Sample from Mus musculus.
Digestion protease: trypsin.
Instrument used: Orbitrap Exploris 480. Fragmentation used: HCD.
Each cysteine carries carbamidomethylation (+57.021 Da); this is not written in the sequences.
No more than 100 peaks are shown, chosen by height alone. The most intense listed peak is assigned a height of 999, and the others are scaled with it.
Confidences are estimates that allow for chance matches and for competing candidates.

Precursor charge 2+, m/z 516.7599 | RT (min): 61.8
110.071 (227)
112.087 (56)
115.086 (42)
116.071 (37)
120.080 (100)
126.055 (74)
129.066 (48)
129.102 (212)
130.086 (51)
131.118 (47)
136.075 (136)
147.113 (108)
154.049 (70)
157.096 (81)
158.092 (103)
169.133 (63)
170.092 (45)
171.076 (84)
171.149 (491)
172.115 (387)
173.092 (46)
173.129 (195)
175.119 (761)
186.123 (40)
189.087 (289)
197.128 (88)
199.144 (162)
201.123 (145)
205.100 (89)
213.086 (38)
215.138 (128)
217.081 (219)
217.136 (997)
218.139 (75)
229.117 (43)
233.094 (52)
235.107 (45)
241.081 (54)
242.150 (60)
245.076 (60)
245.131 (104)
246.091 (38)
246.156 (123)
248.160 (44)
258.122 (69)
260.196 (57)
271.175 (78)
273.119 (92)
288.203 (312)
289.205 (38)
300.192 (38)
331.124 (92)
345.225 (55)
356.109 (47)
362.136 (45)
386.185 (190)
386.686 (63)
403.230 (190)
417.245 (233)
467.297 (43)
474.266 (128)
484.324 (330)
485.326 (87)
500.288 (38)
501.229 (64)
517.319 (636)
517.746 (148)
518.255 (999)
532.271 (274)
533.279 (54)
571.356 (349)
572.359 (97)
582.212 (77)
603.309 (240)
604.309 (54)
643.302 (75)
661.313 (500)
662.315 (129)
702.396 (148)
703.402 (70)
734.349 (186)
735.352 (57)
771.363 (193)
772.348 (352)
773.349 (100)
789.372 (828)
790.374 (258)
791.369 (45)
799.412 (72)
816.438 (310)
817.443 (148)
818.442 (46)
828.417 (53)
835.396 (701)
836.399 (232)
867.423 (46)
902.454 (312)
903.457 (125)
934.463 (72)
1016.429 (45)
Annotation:
| m/z | ion |
|---|---|
| 175.12 | y(1) |
| 288.20 | y(2) |
| 484.32 | y(4) |
| 571.36 | y(5) |
| 702.40 | y(6) |
| 816.44 | y(7) |
| 217.08 | b(2) |
| 331.12 | b(3) |
| 158.09 | y(1)-NH3 |
| 271.18 | y(2)-NH3 |
| 467.30 | y(4)-NH3 |
| 799.41 | y(7)-NH3 |
| 189.09 | a(2) |
| 112.09 | R-NH3 immonium |
| 289.21 | y(2) isotope |
| 485.33 | y(4) isotope |
| 572.36 | y(5) isotope |
| 703.40 | y(6) isotope |
| 817.44 | y(7) isotope |
| 818.44 | y(7) 2nd isotope |
Proposed peptide: SENMSPVLR
How sure: 99%
Chemical formula: C42H73N13O15S | Mass error: -1.7 ppm | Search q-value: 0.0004 | Source protein: FAS-associated death domain protein (Fadd, Q61160) | Species: Mus musculus
Another precursor seems to contribute: VVTMEVEAR (2+, m/z 517.27): b(2) 199.14, y(2) 246.16, b(3) 300.19, y(4) 474.27, y(5) 603.31, y(6) 734.35, y(7) 835.40, y(8) 934.46